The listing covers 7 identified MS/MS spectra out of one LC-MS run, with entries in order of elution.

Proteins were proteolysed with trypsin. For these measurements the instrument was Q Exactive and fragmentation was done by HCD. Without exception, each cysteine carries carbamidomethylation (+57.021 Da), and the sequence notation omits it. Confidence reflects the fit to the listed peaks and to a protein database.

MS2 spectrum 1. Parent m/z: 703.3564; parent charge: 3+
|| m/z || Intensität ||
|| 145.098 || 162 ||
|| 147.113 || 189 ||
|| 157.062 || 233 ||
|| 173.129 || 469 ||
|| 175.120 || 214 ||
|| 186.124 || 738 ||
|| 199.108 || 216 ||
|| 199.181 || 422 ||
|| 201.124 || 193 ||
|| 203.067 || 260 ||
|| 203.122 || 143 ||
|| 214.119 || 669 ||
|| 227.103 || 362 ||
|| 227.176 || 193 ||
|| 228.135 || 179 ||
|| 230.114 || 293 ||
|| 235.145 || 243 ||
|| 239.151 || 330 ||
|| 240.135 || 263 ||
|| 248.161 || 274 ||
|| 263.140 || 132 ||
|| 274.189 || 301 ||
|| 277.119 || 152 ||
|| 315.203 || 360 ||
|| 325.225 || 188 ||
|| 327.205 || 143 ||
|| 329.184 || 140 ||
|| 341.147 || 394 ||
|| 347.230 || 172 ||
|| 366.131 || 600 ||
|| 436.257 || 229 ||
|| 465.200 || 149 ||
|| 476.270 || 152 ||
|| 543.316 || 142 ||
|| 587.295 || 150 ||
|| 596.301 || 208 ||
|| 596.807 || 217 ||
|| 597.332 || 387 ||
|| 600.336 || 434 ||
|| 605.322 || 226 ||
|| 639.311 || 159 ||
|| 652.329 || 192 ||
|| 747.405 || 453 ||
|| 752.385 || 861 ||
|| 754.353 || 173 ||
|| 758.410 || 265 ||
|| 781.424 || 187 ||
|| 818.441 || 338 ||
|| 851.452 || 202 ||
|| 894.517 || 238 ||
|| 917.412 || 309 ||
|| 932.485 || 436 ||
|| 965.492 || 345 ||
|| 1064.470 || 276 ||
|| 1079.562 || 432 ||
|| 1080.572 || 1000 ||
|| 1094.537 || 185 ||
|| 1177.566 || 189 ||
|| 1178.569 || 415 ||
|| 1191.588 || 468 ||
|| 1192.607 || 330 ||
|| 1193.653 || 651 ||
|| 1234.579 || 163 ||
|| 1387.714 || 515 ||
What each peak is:
* 147.113 = y1
* 248.161 = y2
* 347.230 = y3
* 476.270 = y4
* 605.322 = y5
* 752.385 = y6
* 851.452 = y7
* 965.492 = y8
* 1094.537 = y9
* 1191.588 = y10
* 596.301 = y10^2+
* 1387.714 = y12
* 758.410 = y13^2+
* 203.067 = b2
* 366.131 = b3
* 465.200 = b4
* 325.225 = int. KPV
* 341.147 = int. PEN
* 596.807 = y10^2+ iso1
Matches:
1) SDYVQKPVPENVFEEVTK (confident, 99%)
Intensity explained: 30% | Cleavages seen: 15 of 17 | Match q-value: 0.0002

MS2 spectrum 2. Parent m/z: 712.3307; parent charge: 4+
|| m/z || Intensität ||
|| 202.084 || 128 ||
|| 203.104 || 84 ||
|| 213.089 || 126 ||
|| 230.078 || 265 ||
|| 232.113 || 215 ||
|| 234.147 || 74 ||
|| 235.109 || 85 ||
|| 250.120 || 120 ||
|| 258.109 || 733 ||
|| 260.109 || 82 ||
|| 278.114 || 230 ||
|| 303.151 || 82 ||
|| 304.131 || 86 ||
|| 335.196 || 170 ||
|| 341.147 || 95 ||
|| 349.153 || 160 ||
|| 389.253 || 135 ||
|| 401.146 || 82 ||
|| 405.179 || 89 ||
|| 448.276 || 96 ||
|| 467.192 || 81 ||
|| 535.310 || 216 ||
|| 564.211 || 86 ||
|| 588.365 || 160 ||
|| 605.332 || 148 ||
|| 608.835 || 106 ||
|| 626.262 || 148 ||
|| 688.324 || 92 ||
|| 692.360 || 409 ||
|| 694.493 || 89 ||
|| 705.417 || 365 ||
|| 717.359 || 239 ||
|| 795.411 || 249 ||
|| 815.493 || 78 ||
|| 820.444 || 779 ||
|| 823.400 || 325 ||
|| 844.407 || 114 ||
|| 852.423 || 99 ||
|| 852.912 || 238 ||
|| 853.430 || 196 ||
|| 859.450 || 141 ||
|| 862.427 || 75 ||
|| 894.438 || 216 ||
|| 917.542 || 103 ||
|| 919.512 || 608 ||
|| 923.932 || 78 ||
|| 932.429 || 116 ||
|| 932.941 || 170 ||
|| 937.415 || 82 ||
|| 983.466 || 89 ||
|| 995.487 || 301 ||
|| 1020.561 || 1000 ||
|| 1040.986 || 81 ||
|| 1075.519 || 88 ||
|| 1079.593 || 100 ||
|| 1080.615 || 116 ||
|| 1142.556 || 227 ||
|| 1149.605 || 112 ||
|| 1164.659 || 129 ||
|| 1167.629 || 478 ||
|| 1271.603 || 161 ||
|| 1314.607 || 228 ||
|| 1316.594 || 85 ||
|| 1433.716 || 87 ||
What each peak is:
* 588.365 = y4
* 815.493 = y6
* 1079.593 = y8
* 608.835 = y9^2+
* 1433.716 = y11
* 717.359 = y11^2+
* 795.411 = y13^2+
* 852.423 = y14^2+
* 932.429 = y15^2+
* 1075.519 = y18^2+
* 349.153 = b3
* 626.262 = b5
* 923.932 = y15-NH3^2+
Matches:
1) ANYNYAANTCNGVCGHYTQVVWRK (fairly confident, 90%)
Intensity explained: 14% | Cleavages seen: 11 of 23 | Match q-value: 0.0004

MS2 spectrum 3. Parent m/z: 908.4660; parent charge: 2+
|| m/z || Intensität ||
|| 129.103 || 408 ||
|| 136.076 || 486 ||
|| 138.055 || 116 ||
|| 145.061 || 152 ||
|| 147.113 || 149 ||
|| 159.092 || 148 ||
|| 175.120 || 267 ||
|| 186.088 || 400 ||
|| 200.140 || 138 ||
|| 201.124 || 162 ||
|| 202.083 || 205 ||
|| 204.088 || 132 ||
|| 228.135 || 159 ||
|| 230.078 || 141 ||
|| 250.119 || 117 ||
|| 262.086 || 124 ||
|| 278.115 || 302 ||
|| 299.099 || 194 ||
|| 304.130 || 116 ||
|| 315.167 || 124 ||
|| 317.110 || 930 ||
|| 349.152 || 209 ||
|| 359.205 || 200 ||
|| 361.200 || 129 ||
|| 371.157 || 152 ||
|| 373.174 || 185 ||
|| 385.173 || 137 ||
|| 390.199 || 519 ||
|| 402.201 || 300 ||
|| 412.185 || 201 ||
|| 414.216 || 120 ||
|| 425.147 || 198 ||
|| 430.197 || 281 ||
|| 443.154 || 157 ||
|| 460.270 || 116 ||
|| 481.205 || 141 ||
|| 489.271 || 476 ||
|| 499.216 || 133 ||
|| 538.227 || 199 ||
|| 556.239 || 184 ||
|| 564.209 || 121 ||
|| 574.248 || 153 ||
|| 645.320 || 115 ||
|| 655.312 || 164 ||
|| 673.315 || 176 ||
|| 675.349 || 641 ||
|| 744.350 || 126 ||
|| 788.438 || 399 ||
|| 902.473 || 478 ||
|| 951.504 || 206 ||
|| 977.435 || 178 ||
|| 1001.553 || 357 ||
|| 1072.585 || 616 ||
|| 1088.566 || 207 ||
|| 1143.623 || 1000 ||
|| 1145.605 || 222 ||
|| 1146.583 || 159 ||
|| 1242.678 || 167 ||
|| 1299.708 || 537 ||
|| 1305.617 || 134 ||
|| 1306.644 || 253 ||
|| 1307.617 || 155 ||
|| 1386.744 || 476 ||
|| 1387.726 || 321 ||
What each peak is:
* 147.113 = y1
* 390.199 = y3
* 489.271 = y4
* 675.349 = y5
* 788.438 = y6
* 902.473 = y7
* 1001.553 = y8
* 1072.585 = y9
* 1143.623 = y10
* 1242.678 = y11
* 1299.708 = y12
* 1386.744 = y13
* 145.061 = b2
* 202.083 = b3
* 317.110 = b4
* 430.197 = b5
* 574.248 = b7
* 673.315 = b8
* 744.350 = b9
* 129.103 = y1-H2O
* 373.174 = y3-NH3
* 299.099 = b4-H2O
* 412.185 = b5-H2O
* 499.216 = b6-H2O
* 556.239 = b7-H2O
* 655.312 = b8-H2O
* 402.201 = a5
* 645.320 = a8
* 200.140 = int. NL-CO
* 201.124 = int. LS
* 228.135 = int. NL
* 230.078 = int. GGD
* 315.167 = int. SGVA
* 414.216 = int. NLW
* 159.092 = imm(W)
Matches:
1) SGGDLSGVAAVNLWVNEK (confident, 99%)
Intensity explained: 65% | Cleavages seen: 15 of 17 | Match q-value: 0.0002

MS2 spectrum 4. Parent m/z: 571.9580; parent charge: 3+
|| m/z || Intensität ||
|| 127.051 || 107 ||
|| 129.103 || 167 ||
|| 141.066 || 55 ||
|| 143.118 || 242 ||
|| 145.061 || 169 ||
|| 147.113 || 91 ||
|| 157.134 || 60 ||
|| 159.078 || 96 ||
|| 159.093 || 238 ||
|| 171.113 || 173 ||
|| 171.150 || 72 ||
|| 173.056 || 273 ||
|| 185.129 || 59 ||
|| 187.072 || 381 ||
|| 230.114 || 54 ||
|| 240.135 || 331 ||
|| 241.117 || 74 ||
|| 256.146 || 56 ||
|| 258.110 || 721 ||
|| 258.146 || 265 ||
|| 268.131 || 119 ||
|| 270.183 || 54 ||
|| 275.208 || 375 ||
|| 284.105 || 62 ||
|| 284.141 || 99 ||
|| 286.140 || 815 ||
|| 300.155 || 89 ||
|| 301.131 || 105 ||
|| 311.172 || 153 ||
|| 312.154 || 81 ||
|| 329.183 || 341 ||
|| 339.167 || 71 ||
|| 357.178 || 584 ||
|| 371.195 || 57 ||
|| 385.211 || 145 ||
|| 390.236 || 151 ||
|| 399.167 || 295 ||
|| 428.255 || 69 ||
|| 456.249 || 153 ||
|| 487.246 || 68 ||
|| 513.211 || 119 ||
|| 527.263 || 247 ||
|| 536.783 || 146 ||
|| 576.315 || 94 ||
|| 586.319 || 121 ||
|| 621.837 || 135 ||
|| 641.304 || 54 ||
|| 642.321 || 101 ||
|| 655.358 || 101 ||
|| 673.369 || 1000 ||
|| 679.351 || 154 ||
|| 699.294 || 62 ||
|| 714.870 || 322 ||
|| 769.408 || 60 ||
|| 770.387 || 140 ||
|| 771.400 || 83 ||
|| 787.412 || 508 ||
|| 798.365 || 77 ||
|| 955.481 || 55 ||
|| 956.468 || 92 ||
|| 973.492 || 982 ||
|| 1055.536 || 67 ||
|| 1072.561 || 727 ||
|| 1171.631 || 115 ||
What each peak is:
* 147.113 = y1
* 275.208 = y2
* 390.236 = y3
* 576.315 = y4
* 673.369 = y5
* 787.412 = y6
* 973.492 = y7
* 487.246 = y7^2+
* 1072.561 = y8
* 536.783 = y8^2+
* 1171.631 = y9
* 586.319 = y9^2+
* 621.837 = y10^2+
* 679.351 = y11^2+
* 714.870 = y12^2+
* 173.056 = b2
* 286.140 = b3
* 357.178 = b4
* 129.103 = y1-H2O
* 655.358 = y5-H2O
* 769.408 = y6-H2O
* 770.387 = y6-NH3
* 955.481 = y7-H2O
* 956.468 = y7-NH3
* 1055.536 = y8-NH3
* 268.131 = b3-H2O
* 339.167 = b4-H2O
* 145.061 = a2
* 258.146 = a3
* 329.183 = a4
* 143.118 = int. GL-CO
* 157.134 = int. LA-CO
* 159.078 = int. AD-CO
* 171.113 = int. GL
* 185.129 = int. LA
* 187.072 = int. AD
* 256.146 = int. PW-CO
* 258.110 = int. ADA
* 270.183 = int. AVV
* 284.141 = int. PW
* 300.155 = int. LAD
* 301.131 = int. WN
* 371.195 = int. LADA
* 385.211 = int. DAVV
* 399.167 = int. PWD
* 513.211 = int. NPWD
* 527.263 = int. PWDK
* 159.093 = imm(W)
Matches:
1) DGLADAVVWNPWDKK (confident, 99%)
Intensity explained: 88% | Cleavages seen: 13 of 14 | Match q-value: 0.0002

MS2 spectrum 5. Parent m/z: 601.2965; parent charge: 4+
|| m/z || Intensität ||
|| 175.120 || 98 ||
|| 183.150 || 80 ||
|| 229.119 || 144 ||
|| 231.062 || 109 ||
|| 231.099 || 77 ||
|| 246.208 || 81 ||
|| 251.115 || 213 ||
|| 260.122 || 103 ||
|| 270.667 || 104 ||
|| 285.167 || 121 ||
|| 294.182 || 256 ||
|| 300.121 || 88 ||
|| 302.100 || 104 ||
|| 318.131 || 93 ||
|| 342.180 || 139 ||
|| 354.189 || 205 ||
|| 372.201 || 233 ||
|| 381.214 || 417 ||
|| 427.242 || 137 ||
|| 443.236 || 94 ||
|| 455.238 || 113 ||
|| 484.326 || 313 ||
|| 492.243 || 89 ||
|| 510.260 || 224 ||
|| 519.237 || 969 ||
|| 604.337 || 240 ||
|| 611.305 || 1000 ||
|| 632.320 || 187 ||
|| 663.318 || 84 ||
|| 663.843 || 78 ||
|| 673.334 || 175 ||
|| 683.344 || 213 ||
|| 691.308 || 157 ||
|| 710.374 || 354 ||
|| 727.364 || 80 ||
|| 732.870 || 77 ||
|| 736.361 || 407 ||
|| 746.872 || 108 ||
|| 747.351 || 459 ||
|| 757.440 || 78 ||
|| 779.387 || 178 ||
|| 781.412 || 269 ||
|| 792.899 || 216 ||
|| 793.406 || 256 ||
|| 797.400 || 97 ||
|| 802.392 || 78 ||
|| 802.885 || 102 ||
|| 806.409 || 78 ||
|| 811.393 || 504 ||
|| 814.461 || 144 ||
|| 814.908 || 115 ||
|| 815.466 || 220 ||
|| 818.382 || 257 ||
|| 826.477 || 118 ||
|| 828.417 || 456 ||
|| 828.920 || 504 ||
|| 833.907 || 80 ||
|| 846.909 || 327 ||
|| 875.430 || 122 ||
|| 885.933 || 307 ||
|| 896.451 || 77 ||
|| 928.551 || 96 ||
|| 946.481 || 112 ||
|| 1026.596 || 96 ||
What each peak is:
* 294.182 = y2
* 381.214 = y3
* 510.260 = y4
* 611.305 = y5
* 710.374 = y6
* 781.412 = y7
* 736.361 = y12^2+
* 792.899 = y13^2+
* 828.417 = y14^2+
* 885.933 = y15^2+
* 285.167 = b2
* 372.201 = b3
* 519.237 = b4
* 260.122 = b4^2+
* 632.320 = b5
* 747.351 = b6
* 818.382 = b7
* 673.334 = b11^2+
* 746.872 = b12^2+
* 811.393 = b13^2+
* 846.909 = b14^2+
* 896.451 = b15^2+
* 492.243 = y4-H2O
* 663.318 = y11-NH3^2+
* 727.364 = y12-H2O^2+
* 354.189 = b3-H2O
* 455.238 = b4-CH4SO
* 251.115 = b4-H2O^2+
* 802.392 = b13-H2O^2+
* 802.885 = b13-NH3^2+
* 229.119 = int. LD
* 231.099 = int. TE
* 300.121 = int. TES-H2O
* 318.131 = int. TES
* 793.406 = y13^2+ iso1
* 828.920 = y14^2+ iso1
Matches:
1) RQSM(ox)LDAIEREFEAVTESFK (confident, 99%)
Intensity explained: 73% | Cleavages seen: 15 of 19 | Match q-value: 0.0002

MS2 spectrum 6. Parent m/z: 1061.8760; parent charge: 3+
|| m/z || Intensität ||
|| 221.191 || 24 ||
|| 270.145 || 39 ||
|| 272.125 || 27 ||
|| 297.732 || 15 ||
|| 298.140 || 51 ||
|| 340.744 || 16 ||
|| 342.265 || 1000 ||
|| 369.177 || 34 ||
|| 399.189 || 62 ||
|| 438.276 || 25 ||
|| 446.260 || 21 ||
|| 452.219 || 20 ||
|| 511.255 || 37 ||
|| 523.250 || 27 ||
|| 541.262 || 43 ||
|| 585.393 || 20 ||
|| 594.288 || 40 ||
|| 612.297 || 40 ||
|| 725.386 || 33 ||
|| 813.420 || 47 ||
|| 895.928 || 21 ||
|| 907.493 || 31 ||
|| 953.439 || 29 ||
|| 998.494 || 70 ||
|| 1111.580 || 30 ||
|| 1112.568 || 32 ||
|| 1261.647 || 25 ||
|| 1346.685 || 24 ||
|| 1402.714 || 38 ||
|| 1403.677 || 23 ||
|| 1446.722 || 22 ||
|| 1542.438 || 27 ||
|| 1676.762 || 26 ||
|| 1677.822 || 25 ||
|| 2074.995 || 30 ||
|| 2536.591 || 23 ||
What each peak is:
* 446.260 = y4
* 813.420 = y7
* 998.494 = y9
* 1111.580 = y10
* 1402.714 = y13
* 1676.762 = y15
* 2074.995 = y19
* 270.145 = b3
* 399.189 = b4
* 541.262 = b6
* 612.297 = b7
* 725.386 = b8
* 452.219 = b5-H2O
* 523.250 = b6-H2O
* 594.288 = b7-H2O
* 907.493 = b10-H2O
* 272.125 = int. AEA
* 298.140 = int. PAE
* 369.177 = int. PAEA
* 511.255 = int. PAEAAA
Matches:
1) TPAEAAAISILAGLDLNCGSFLGQHTEEAVK (fairly confident, 90%)
Intensity explained: 36% | Cleavages seen: 12 of 30 | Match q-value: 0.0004

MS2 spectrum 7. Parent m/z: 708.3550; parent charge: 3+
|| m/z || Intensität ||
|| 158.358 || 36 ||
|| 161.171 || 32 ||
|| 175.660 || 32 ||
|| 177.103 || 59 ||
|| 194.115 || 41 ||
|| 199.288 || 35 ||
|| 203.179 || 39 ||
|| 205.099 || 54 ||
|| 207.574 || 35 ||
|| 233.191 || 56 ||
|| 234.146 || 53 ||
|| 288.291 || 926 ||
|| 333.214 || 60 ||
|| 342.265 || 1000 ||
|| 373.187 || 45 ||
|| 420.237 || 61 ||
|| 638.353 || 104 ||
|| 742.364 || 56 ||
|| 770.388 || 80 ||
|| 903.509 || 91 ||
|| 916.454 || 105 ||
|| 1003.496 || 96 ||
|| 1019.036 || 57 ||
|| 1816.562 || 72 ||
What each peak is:
* 234.146 = y2
* 333.214 = y3
* 638.353 = y6
* 916.454 = y8
* 1003.496 = y9
* 205.099 = b2
* 177.103 = a2
Matches:
1) GFLNQANVLYSFMTGFVSK (fairly confident, 90%)
Intensity explained: 16% | Cleavages seen: 6 of 18 | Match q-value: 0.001